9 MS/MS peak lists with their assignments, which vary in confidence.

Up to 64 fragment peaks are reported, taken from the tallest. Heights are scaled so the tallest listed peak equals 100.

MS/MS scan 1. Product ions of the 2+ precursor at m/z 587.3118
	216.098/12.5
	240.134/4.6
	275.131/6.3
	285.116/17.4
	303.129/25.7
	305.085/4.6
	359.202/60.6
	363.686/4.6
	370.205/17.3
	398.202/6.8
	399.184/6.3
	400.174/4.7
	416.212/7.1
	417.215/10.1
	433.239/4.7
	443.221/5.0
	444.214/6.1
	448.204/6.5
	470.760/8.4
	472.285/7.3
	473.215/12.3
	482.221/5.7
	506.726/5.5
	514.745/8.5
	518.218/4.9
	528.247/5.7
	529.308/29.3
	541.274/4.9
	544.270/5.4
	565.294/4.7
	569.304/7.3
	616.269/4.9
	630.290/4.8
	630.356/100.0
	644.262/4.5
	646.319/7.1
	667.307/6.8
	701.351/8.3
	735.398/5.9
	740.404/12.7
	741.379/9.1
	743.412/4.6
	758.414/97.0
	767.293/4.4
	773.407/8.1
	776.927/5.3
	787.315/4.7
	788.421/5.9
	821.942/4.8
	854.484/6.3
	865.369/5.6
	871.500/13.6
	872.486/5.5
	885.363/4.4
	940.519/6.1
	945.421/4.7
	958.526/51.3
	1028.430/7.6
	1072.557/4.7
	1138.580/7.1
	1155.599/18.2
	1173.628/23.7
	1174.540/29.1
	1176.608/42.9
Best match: TNSLQTGIPSR
Est. probability: 99%
Competing matches: none
Assignments:
	216.098/12.5 (b2)
	240.134/4.6 (unknown)
	275.131/6.3 (a3)
	285.116/17.4 (b3-H2O)
	303.129/25.7 (b3)
	305.085/4.6 (unknown)
	359.202/60.6 (y3)
	363.686/4.6 (unknown)
	370.205/17.3 (unknown)
	398.202/6.8 (b4-H2O)
	399.184/6.3 (b4-NH3)
	400.174/4.7 (unknown)
	416.212/7.1 (b4)
	417.215/10.1 (unknown)
	433.239/4.7 (unknown)
	443.221/5.0 (internal-NSLQ)
	444.214/6.1 (unknown)
	448.204/6.5 (unknown)
	470.760/8.4 (y9-H2O^2+)
	472.285/7.3 (y4)
	473.215/12.3 (unknown)
	482.221/5.7 (unknown)
	506.726/5.5 (unknown)
	514.745/8.5 (unknown)
	518.218/4.9 (unknown)
	528.247/5.7 (unknown)
	529.308/29.3 (y5)
	541.274/4.9 (unknown)
	544.270/5.4 (b5)
	565.294/4.7 (unknown)
	569.304/7.3 (unknown)
	616.269/4.9 (unknown)
	630.290/4.8 (unknown)
	630.356/100.0 (y6)
	644.262/4.5 (unknown)
	646.319/7.1 (unknown)
	667.307/6.8 (unknown)
	701.351/8.3 (unknown)
	735.398/5.9 (unknown)
	740.404/12.7 (y7-H2O)
	741.379/9.1 (y7-NH3)
	743.412/4.6 (unknown)
	758.414/97.0 (y7)
	767.293/4.4 (unknown)
	773.407/8.1 (unknown)
	776.927/5.3 (unknown)
	787.315/4.7 (unknown)
	788.421/5.9 (unknown)
	821.942/4.8 (unknown)
	854.484/6.3 (unknown)
	865.369/5.6 (unknown)
	871.500/13.6 (y8)
	872.486/5.5 (unknown)
	885.363/4.4 (unknown)
	940.519/6.1 (y9-H2O)
	945.421/4.7 (unknown)
	958.526/51.3 (y9)
	1028.430/7.6 (unknown)
	1072.557/4.7 (y10)
	1138.580/7.1 (unknown)
	1155.599/18.2 (unknown)
	1173.628/23.7 (unknown)
	1174.540/29.1 (unknown)
	1176.608/42.9 (unknown)

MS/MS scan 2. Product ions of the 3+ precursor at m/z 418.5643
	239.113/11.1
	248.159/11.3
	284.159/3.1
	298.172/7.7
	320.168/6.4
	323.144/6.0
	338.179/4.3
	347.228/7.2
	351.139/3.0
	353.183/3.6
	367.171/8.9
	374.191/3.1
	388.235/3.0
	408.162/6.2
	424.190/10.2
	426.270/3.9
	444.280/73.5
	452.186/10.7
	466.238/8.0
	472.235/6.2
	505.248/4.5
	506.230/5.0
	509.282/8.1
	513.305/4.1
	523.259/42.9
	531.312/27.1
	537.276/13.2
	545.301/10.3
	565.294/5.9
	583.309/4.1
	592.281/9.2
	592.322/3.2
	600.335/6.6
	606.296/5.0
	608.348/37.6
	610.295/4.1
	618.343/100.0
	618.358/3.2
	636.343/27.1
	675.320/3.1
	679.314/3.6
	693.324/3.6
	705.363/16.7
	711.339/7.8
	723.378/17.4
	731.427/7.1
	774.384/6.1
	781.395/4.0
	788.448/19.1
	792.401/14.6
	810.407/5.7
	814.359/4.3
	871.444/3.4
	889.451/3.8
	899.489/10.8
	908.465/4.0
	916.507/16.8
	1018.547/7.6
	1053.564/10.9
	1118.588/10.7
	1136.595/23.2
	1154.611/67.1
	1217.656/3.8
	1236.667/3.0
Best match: RTVFNLGQYR
Est. probability: 70%
Competing matches: none
Assignments:
	239.113/11.1 (unknown)
	248.159/11.3 (unknown)
	284.159/3.1 (unknown)
	298.172/7.7 (unknown)
	320.168/6.4 (unknown)
	323.144/6.0 (unknown)
	338.179/4.3 (y2)
	347.228/7.2 (unknown)
	351.139/3.0 (unknown)
	353.183/3.6 (unknown)
	367.171/8.9 (unknown)
	374.191/3.1 (unknown)
	388.235/3.0 (unknown)
	408.162/6.2 (unknown)
	424.190/10.2 (unknown)
	426.270/3.9 (unknown)
	444.280/73.5 (unknown)
	452.186/10.7 (unknown)
	466.238/8.0 (y3)
	472.235/6.2 (unknown)
	505.248/4.5 (unknown)
	506.230/5.0 (y4-NH3)
	509.282/8.1 (unknown)
	513.305/4.1 (unknown)
	523.259/42.9 (y4)
	531.312/27.1 (unknown)
	537.276/13.2 (unknown)
	545.301/10.3 (unknown)
	565.294/5.9 (unknown)
	583.309/4.1 (unknown)
	592.281/9.2 (unknown)
	592.322/3.2 (unknown)
	600.335/6.6 (b5-H2O)
	606.296/5.0 (unknown)
	608.348/37.6 (unknown)
	610.295/4.1 (unknown)
	618.343/100.0 (b5)
	618.358/3.2 (unknown)
	636.343/27.1 (y5)
	675.320/3.1 (unknown)
	679.314/3.6 (unknown)
	693.324/3.6 (unknown)
	705.363/16.7 (unknown)
	711.339/7.8 (unknown)
	723.378/17.4 (unknown)
	731.427/7.1 (b6)
	774.384/6.1 (unknown)
	781.395/4.0 (unknown)
	788.448/19.1 (b7)
	792.401/14.6 (unknown)
	810.407/5.7 (unknown)
	814.359/4.3 (unknown)
	871.444/3.4 (unknown)
	889.451/3.8 (unknown)
	899.489/10.8 (b8-NH3)
	908.465/4.0 (unknown)
	916.507/16.8 (b8)
	1018.547/7.6 (unknown)
	1053.564/10.9 (unknown)
	1118.588/10.7 (unknown)
	1136.595/23.2 (unknown)
	1154.611/67.1 (unknown)
	1217.656/3.8 (unknown)
	1236.667/3.0 (unknown)

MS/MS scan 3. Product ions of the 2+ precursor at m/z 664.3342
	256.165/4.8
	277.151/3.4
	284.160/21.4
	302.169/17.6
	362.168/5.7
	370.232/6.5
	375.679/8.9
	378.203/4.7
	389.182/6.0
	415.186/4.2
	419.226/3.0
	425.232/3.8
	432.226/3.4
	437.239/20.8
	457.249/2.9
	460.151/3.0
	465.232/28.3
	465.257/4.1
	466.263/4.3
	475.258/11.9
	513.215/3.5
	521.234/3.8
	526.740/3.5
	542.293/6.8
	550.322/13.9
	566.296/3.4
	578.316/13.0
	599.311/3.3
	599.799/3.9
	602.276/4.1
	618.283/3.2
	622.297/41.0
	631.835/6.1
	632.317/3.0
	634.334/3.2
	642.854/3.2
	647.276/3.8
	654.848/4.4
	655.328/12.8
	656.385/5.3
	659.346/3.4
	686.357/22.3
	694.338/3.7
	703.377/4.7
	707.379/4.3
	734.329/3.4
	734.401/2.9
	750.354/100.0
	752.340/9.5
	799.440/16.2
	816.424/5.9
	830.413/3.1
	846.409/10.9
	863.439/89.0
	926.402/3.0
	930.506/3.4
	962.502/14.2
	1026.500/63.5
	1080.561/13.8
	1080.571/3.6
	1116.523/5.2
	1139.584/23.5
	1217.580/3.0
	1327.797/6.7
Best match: STLYLQM[+15.9949]SNVR
Est. probability: 99%
Competing matches: none
Assignments:
	256.165/4.8 (unknown)
	277.151/3.4 (internal-LY)
	284.160/21.4 (b3-H2O)
	302.169/17.6 (b3)
	362.168/5.7 (unknown)
	370.232/6.5 (unknown)
	375.679/8.9 (y6^2+)
	378.203/4.7 (internal-TLY)
	389.182/6.0 (internal-LQM[+15.9949])
	415.186/4.2 (unknown)
	419.226/3.0 (unknown)
	425.232/3.8 (unknown)
	432.226/3.4 (y7^2+)
	437.239/20.8 (a4)
	457.249/2.9 (y4-H2O)
	460.151/3.0 (unknown)
	465.232/28.3 (b4)
	465.257/4.1 (unknown)
	466.263/4.3 (unknown)
	475.258/11.9 (y4)
	513.215/3.5 (unknown)
	521.234/3.8 (unknown)
	526.740/3.5 (unknown)
	542.293/6.8 (unknown)
	550.322/13.9 (a5)
	566.296/3.4 (unknown)
	578.316/13.0 (b5)
	599.311/3.3 (unknown)
	599.799/3.9 (unknown)
	602.276/4.1 (unknown)
	618.283/3.2 (unknown)
	622.297/41.0 (y5)
	631.835/6.1 (unknown)
	632.317/3.0 (unknown)
	634.334/3.2 (unknown)
	642.854/3.2 (unknown)
	647.276/3.8 (unknown)
	654.848/4.4 (unknown)
	655.328/12.8 (p-H2O^2+)
	656.385/5.3 (unknown)
	659.346/3.4 (unknown)
	686.357/22.3 (y6-CH4SO)
	694.338/3.7 (unknown)
	703.377/4.7 (unknown)
	707.379/4.3 (unknown)
	734.329/3.4 (unknown)
	734.401/2.9 (unknown)
	750.354/100.0 (y6)
	752.340/9.5 (unknown)
	799.440/16.2 (y7-CH4SO)
	816.424/5.9 (unknown)
	830.413/3.1 (unknown)
	846.409/10.9 (y7-NH3)
	863.439/89.0 (y7)
	926.402/3.0 (unknown)
	930.506/3.4 (unknown)
	962.502/14.2 (y8-CH4SO)
	1026.500/63.5 (y8)
	1080.561/13.8 (unknown)
	1080.571/3.6 (unknown)
	1116.523/5.2 (unknown)
	1139.584/23.5 (y9)
	1217.580/3.0 (unknown)
	1327.797/6.7 (unknown)

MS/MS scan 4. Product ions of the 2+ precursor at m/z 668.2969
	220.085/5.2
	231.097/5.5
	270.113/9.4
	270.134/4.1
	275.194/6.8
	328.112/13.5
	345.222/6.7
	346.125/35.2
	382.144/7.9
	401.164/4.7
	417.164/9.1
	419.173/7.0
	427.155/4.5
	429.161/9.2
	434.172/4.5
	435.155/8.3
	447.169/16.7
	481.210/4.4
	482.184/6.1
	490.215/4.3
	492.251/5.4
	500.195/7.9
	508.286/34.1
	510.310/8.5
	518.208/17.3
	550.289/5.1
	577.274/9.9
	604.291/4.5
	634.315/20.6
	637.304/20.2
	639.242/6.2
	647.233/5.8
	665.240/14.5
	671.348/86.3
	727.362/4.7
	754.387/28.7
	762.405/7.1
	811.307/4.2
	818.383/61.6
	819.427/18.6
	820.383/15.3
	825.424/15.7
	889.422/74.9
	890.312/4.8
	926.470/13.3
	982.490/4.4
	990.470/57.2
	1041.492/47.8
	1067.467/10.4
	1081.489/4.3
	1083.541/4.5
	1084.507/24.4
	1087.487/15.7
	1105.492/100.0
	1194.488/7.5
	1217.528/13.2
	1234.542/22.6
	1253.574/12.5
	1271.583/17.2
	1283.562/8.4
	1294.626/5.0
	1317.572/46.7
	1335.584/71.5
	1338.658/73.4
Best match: TEDTATIYM[+15.9949]M[+15.9949]K
Est. probability: 40%
Competing matches: TEDTTAIYM[+15.9949]M[+15.9949]K [35%]
The order of two neighbouring residues is in doubt.
Assignments for the leading candidate:
	220.085/5.2 (unknown)
	231.097/5.5 (b2)
	270.113/9.4 (unknown)
	270.134/4.1 (unknown)
	275.194/6.8 (unknown)
	328.112/13.5 (b3-H2O)
	345.222/6.7 (unknown)
	346.125/35.2 (b3)
	382.144/7.9 (unknown)
	401.164/4.7 (unknown)
	417.164/9.1 (internal-EDTA)
	419.173/7.0 (unknown)
	427.155/4.5 (unknown)
	429.161/9.2 (b4-H2O)
	434.172/4.5 (unknown)
	435.155/8.3 (unknown)
	447.169/16.7 (b4)
	481.210/4.4 (unknown)
	482.184/6.1 (unknown)
	490.215/4.3 (a5)
	492.251/5.4 (unknown)
	500.195/7.9 (b5-H2O)
	508.286/34.1 (unknown)
	510.310/8.5 (unknown)
	518.208/17.3 (b5)
	550.289/5.1 (unknown)
	577.274/9.9 (unknown)
	604.291/4.5 (unknown)
	634.315/20.6 (unknown)
	637.304/20.2 (unknown)
	639.242/6.2 (unknown)
	647.233/5.8 (unknown)
	665.240/14.5 (unknown)
	671.348/86.3 (unknown)
	727.362/4.7 (unknown)
	754.387/28.7 (y6-CH4SO)
	762.405/7.1 (unknown)
	811.307/4.2 (unknown)
	818.383/61.6 (y6)
	819.427/18.6 (unknown)
	820.383/15.3 (unknown)
	825.424/15.7 (y7-CH4SO)
	889.422/74.9 (y7)
	890.312/4.8 (unknown)
	926.470/13.3 (y8-CH4SO)
	982.490/4.4 (unknown)
	990.470/57.2 (y8)
	1041.492/47.8 (y9-CH4SO)
	1067.467/10.4 (unknown)
	1081.489/4.3 (unknown)
	1083.541/4.5 (unknown)
	1084.507/24.4 (unknown)
	1087.487/15.7 (y9-H2O)
	1105.492/100.0 (y9)
	1194.488/7.5 (unknown)
	1217.528/13.2 (y10-NH3)
	1234.542/22.6 (y10)
	1253.574/12.5 (unknown)
	1271.583/17.2 (unknown)
	1283.562/8.4 (unknown)
	1294.626/5.0 (unknown)
	1317.572/46.7 (unknown)
	1335.584/71.5 (p)
	1338.658/73.4 (unknown)

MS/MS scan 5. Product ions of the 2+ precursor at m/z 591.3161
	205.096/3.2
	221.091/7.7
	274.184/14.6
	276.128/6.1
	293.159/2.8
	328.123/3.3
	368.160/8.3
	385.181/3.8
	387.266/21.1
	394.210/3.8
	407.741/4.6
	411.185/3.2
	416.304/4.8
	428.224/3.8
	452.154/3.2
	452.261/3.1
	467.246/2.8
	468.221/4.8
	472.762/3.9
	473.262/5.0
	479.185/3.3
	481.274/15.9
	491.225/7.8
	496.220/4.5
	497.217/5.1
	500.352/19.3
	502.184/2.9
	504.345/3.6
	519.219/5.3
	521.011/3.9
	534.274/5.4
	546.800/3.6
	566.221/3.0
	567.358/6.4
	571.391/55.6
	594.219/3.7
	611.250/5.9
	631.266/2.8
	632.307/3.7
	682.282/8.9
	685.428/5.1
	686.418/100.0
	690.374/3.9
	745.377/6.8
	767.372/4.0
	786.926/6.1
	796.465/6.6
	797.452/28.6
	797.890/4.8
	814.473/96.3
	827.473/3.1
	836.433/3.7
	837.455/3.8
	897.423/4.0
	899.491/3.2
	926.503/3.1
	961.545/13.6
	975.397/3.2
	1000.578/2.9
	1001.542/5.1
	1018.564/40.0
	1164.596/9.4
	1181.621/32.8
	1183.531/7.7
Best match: EGTHADIALVR
Est. probability: 65%
Competing matches: EGTHADAILVR [10%]
The order of two neighbouring residues is in doubt.
Assignments for the leading candidate:
	205.096/3.2 (unknown)
	221.091/7.7 (unknown)
	274.184/14.6 (y2)
	276.128/6.1 (unknown)
	293.159/2.8 (unknown)
	328.123/3.3 (unknown)
	368.160/8.3 (unknown)
	385.181/3.8 (unknown)
	387.266/21.1 (y3)
	394.210/3.8 (unknown)
	407.741/4.6 (unknown)
	411.185/3.2 (unknown)
	416.304/4.8 (unknown)
	428.224/3.8 (unknown)
	452.154/3.2 (unknown)
	452.261/3.1 (unknown)
	467.246/2.8 (unknown)
	468.221/4.8 (a5)
	472.762/3.9 (unknown)
	473.262/5.0 (unknown)
	479.185/3.3 (unknown)
	481.274/15.9 (unknown)
	491.225/7.8 (unknown)
	496.220/4.5 (b5)
	497.217/5.1 (unknown)
	500.352/19.3 (unknown)
	502.184/2.9 (unknown)
	504.345/3.6 (unknown)
	519.219/5.3 (unknown)
	521.011/3.9 (unknown)
	534.274/5.4 (unknown)
	546.800/3.6 (unknown)
	566.221/3.0 (unknown)
	567.358/6.4 (unknown)
	571.391/55.6 (y5)
	594.219/3.7 (unknown)
	611.250/5.9 (b6)
	631.266/2.8 (unknown)
	632.307/3.7 (unknown)
	682.282/8.9 (unknown)
	685.428/5.1 (unknown)
	686.418/100.0 (y6)
	690.374/3.9 (unknown)
	745.377/6.8 (unknown)
	767.372/4.0 (unknown)
	786.926/6.1 (unknown)
	796.465/6.6 (unknown)
	797.452/28.6 (unknown)
	797.890/4.8 (unknown)
	814.473/96.3 (unknown)
	827.473/3.1 (unknown)
	836.433/3.7 (unknown)
	837.455/3.8 (unknown)
	897.423/4.0 (unknown)
	899.491/3.2 (unknown)
	926.503/3.1 (unknown)
	961.545/13.6 (unknown)
	975.397/3.2 (unknown)
	1000.578/2.9 (unknown)
	1001.542/5.1 (unknown)
	1018.564/40.0 (unknown)
	1164.596/9.4 (unknown)
	1181.621/32.8 (p)
	1183.531/7.7 (unknown)

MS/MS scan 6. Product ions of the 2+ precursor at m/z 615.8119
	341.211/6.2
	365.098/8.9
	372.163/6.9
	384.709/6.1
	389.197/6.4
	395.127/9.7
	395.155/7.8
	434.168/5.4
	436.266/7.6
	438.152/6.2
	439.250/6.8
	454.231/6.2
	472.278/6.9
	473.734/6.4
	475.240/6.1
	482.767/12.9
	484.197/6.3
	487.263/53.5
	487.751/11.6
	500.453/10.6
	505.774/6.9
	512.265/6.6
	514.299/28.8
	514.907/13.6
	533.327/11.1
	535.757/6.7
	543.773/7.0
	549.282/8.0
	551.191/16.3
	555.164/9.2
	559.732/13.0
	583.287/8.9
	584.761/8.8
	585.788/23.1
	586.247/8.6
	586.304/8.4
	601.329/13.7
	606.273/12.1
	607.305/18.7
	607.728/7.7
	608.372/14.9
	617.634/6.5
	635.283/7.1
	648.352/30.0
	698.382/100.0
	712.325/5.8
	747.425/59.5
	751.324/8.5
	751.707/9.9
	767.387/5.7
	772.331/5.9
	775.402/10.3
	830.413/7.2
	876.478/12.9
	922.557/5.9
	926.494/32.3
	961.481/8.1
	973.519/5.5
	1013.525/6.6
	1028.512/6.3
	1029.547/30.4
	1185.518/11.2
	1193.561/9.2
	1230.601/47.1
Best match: AEGPEVDVSLSK
Est. probability: 90%
Competing matches: none
Assignments:
	341.211/6.2 (unknown)
	365.098/8.9 (unknown)
	372.163/6.9 (unknown)
	384.709/6.1 (unknown)
	389.197/6.4 (unknown)
	395.127/9.7 (unknown)
	395.155/7.8 (unknown)
	434.168/5.4 (unknown)
	436.266/7.6 (unknown)
	438.152/6.2 (unknown)
	439.250/6.8 (unknown)
	454.231/6.2 (unknown)
	472.278/6.9 (unknown)
	473.734/6.4 (unknown)
	475.240/6.1 (unknown)
	482.767/12.9 (unknown)
	484.197/6.3 (b5)
	487.263/53.5 (y9^2+)
	487.751/11.6 (unknown)
	500.453/10.6 (unknown)
	505.774/6.9 (unknown)
	512.265/6.6 (unknown)
	514.299/28.8 (unknown)
	514.907/13.6 (unknown)
	533.327/11.1 (y5)
	535.757/6.7 (unknown)
	543.773/7.0 (unknown)
	549.282/8.0 (unknown)
	551.191/16.3 (unknown)
	555.164/9.2 (unknown)
	559.732/13.0 (unknown)
	583.287/8.9 (unknown)
	584.761/8.8 (unknown)
	585.788/23.1 (unknown)
	586.247/8.6 (unknown)
	586.304/8.4 (unknown)
	601.329/13.7 (unknown)
	606.273/12.1 (unknown)
	607.305/18.7 (p-NH3^2+)
	607.728/7.7 (unknown)
	608.372/14.9 (unknown)
	617.634/6.5 (unknown)
	635.283/7.1 (unknown)
	648.352/30.0 (y6)
	698.382/100.0 (unknown)
	712.325/5.8 (unknown)
	747.425/59.5 (y7)
	751.324/8.5 (unknown)
	751.707/9.9 (unknown)
	767.387/5.7 (unknown)
	772.331/5.9 (unknown)
	775.402/10.3 (unknown)
	830.413/7.2 (unknown)
	876.478/12.9 (y8)
	922.557/5.9 (unknown)
	926.494/32.3 (unknown)
	961.481/8.1 (unknown)
	973.519/5.5 (y9)
	1013.525/6.6 (y10-NH3)
	1028.512/6.3 (unknown)
	1029.547/30.4 (unknown)
	1185.518/11.2 (unknown)
	1193.561/9.2 (unknown)
	1230.601/47.1 (unknown)

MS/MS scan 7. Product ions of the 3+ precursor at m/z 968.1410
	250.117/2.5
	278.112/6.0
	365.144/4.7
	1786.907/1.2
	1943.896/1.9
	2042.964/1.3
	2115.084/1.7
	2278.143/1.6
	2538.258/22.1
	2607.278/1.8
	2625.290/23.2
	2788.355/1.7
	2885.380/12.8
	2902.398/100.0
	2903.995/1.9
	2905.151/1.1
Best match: NYSPYYNTIDDLKDQIVDLTVGNNK
Est. probability: 90%
Competing matches: none
Assignments:
	250.117/2.5 (a2)
	278.112/6.0 (b2)
	365.144/4.7 (b3)
	1786.907/1.2 (y16)
	1943.896/1.9 (b16)
	2042.964/1.3 (b17)
	2115.084/1.7 (y19)
	2278.143/1.6 (y20)
	2538.258/22.1 (y22)
	2607.278/1.8 (y23-H2O)
	2625.290/23.2 (y23)
	2788.355/1.7 (y24)
	2885.380/12.8 (unknown)
	2902.398/100.0 (p)
	2903.995/1.9 (unknown)
	2905.151/1.1 (unknown)

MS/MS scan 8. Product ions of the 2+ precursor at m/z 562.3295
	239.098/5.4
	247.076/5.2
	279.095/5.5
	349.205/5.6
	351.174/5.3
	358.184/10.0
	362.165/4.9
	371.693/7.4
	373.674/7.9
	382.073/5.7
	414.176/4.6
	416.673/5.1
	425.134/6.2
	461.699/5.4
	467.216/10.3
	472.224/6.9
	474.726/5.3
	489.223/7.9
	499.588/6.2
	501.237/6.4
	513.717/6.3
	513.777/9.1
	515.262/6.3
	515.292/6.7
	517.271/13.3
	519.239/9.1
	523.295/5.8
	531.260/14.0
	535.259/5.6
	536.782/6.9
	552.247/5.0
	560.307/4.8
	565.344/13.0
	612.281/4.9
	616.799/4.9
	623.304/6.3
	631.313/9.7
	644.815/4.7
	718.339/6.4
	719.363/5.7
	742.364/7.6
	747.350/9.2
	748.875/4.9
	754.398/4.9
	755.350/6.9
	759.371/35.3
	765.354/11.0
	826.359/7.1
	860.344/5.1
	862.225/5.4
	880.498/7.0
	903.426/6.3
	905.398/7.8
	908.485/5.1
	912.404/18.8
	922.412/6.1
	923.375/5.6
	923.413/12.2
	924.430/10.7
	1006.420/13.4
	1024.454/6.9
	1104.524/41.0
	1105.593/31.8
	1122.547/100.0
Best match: no confident match

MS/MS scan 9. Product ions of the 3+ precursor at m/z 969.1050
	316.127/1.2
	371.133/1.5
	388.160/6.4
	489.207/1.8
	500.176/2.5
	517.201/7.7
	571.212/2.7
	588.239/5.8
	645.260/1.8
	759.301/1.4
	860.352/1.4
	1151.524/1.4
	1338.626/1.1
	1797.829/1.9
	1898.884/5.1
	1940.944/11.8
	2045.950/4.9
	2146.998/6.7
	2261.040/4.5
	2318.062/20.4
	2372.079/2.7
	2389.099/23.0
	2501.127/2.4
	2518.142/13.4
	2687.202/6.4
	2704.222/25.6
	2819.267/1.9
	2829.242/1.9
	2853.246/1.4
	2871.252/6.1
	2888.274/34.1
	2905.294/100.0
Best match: SNWEAGNTFTC[+57.0215]SVLHEGLHNHHTEK
Est. probability: 90%
Competing matches: none
Assignments:
	316.127/1.2 (internal-WE)
	371.133/1.5 (b3-NH3)
	388.160/6.4 (b3)
	489.207/1.8 (a4)
	500.176/2.5 (b4-NH3)
	517.201/7.7 (b4)
	571.212/2.7 (b5-NH3)
	588.239/5.8 (b5)
	645.260/1.8 (b6)
	759.301/1.4 (b7)
	860.352/1.4 (b8)
	1151.524/1.4 (unknown)
	1338.626/1.1 (y11)
	1797.829/1.9 (y15)
	1898.884/5.1 (y16)
	1940.944/11.8 (unknown)
	2045.950/4.9 (y17)
	2146.998/6.7 (y18)
	2261.040/4.5 (y19)
	2318.062/20.4 (y20)
	2372.079/2.7 (y21-NH3)
	2389.099/23.0 (y21)
	2501.127/2.4 (y22-NH3)
	2518.142/13.4 (y22)
	2687.202/6.4 (y23-NH3)
	2704.222/25.6 (y23)
	2819.267/1.9 (unknown)
	2829.242/1.9 (unknown)
	2853.246/1.4 (unknown)
	2871.252/6.1 (unknown)
	2888.274/34.1 (unknown)
	2905.294/100.0 (p)

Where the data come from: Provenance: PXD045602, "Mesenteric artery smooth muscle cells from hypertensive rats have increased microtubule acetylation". Organism of origin: Rattus norvegicus. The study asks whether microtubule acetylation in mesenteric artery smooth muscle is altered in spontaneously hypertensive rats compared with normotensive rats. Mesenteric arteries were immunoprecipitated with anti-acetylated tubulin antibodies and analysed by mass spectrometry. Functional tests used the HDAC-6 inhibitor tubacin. The enzyme used for digestion was trypsin. Tandem mass spectra were obtained on timsTOF Pro. Fragments with a clear isotope pattern were recalculated as singly charged ions.